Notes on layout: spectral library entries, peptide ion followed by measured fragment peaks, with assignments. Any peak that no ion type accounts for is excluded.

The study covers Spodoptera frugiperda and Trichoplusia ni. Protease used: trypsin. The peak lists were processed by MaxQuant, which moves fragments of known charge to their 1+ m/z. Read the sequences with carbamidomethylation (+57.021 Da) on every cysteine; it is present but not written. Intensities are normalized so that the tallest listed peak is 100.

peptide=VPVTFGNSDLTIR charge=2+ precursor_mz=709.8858
120.080 4 Imm-F
169.134 26 a2
175.119 7 y1
197.129 32 b2
280.166 6 int. PVT-H2O
296.197 4 b3
298.176 9 int. PVT
369.250 1 a4
397.243 5 b4
502.336 12 y4
704.397 5 y6
818.433 8 y7
875.459 45 y8
1022.528 47 y9
1105.564 4 y10-H2O
1123.576 100 y10
1222.644 38 y11
1301.687 10 y12-H2O
1319.698 26 y12
Confidence in the match: secure

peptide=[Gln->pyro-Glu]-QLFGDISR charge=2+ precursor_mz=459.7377
120.081 85 Imm-F
175.119 21 y1
177.102 2 int. FG-CO
197.128 12 a2
205.097 7 int. FG
225.124 2 b2
245.128 59 y2-NH3
262.150 18 y2
320.124 13 int. FGD
344.201 2 a3
347.679 4 y6++
358.211 3 y3-NH3
375.233 33 y3
490.263 26 y4
547.284 100 y5
694.355 17 y6
Confidence in the match: secure

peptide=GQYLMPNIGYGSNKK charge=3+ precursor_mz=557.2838
129.102 3 y1-H2O
136.076 10 Imm-Y
147.113 3 y1
169.060 16 b2-NH3
186.087 29 b2
212.103 14 int. PN
249.160 15 int. YL-CO
277.157 19 int. YL
325.187 4 int. PNI
349.150 4 b3
533.308 8 y5
696.370 9 y6
753.389 29 y7
866.471 10 y8
1059.555 6 y10-H2O
1077.569 100 y10
1208.614 17 y11
Confidence in the match: secure

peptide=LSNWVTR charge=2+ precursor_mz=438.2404
159.092 6 Imm-W
173.129 18 a2
175.119 10 y1
183.114 2 b2-H2O
201.124 12 b2
202.083 2 int. SN
259.140 4 y2-NH3
272.648 2 y4-NH3++
273.135 8 int. NW-CO
276.167 13 y2
297.156 2 b3-H2O
301.130 4 int. NW
315.167 2 b3
329.668 3 y5-NH3++
358.209 3 y3-NH3
375.236 29 y3
388.163 3 int. SNW
400.199 2 int. NWV
544.287 2 y4-NH3
561.315 35 y4
658.334 9 y5-NH3
675.358 63 y5
744.378 8 y6-H2O
745.367 19 y6-NH3
762.390 100 y6
Confidence in the match: secure

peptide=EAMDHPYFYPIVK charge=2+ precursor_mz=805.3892
120.081 6 Imm-F
129.102 14 y1-H2O
130.086 11 y1-NH3
136.076 21 Imm-Y
147.113 25 y1
183.149 9 int. PI-CO
201.087 4 b2
211.144 10 int. PI
225.098 4 int. DH-CO
246.181 29 y2
253.093 4 int. DH
261.123 4 int. PY
310.213 7 int. PIV
408.191 13 int. PYF
456.318 37 y4
556.220 21 a5
566.206 10 b5-H2O
571.256 4 int. PYFY
584.214 30 b5
619.385 9 y5
681.267 3 b6
766.445 3 y6
781.391 4 int. PYFYPI
826.317 6 b7-H2O
844.327 7 b7
973.389 17 b8-H2O
991.395 50 b8
1026.566 54 y8
1126.464 11 a9
1136.455 20 b9-H2O
1154.462 100 b9
1336.606 7 a11
1346.587 4 b11-H2O
1364.586 15 b11
1609.775 34 p
Confidence in the match: secure

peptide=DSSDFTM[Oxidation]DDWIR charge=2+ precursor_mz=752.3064
120.081 27 Imm-F
175.072 46 a2
175.119 52 y1
185.056 21 b2-H2O
203.067 52 b2
272.088 32 b3-H2O
288.204 15 y2
387.115 20 b4-H2O
405.125 19 b4
474.283 43 y3
589.310 39 y4
704.341 52 y5
787.377 47 y6-CH4SO
851.370 52 y6
888.422 97 y7-CH4SO
952.421 100 y7
1035.493 67 y8-CH4SO
1099.492 51 y8
1214.513 25 y9
1237.544 19 y10-CH4SO
1301.543 26 y10
Confidence in the match: secure